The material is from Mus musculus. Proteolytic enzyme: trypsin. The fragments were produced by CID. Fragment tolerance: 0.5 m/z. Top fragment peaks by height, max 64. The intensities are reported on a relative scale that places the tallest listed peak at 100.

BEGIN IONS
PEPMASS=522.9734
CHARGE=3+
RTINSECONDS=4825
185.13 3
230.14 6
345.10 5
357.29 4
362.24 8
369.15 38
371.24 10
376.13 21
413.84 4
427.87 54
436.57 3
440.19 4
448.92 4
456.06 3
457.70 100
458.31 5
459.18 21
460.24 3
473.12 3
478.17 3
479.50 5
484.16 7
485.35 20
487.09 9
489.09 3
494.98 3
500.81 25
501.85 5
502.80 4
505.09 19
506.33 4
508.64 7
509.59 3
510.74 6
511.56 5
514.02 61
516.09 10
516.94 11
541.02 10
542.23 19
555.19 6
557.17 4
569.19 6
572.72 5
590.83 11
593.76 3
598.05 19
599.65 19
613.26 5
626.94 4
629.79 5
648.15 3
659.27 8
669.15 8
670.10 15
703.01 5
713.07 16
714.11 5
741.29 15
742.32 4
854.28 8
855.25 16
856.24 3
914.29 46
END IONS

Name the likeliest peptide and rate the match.
(tmt)-LILTALDGGDPPR (99%)

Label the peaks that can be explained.
369.15 y3, 484.16 y4, 541.02 y5, 598.05 y6, 713.07 y7, 456.06 b2, 569.19 b3, 741.29 b5, 371.24 b5²⁺, 854.28 b6, 427.87 b6²⁺, 485.35 b7²⁺, 514.02 b8²⁺, 542.23 b9²⁺, 599.65 b10²⁺, 648.15 b11²⁺, 590.83 b10-H2O²⁺, 505.09 b8-H2O²⁺ or b8-NH3²⁺, 516.94 prec-H2O³⁺, 714.11 y7 13C, 742.32 b5 13C

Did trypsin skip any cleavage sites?
It has none.

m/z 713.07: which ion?
What appears at m/z 713.07 is y7, namely the last 7 residues (DGGDPPR), charge 1+.

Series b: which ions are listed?
b2, b3, b5, b6, b7, b8, b9, b10 and b11.

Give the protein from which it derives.
Protocadherin gamma B6 (Pcdhgb6, Q91XX4), residues 210 to 222 (not unique: other genes encoding it, 1).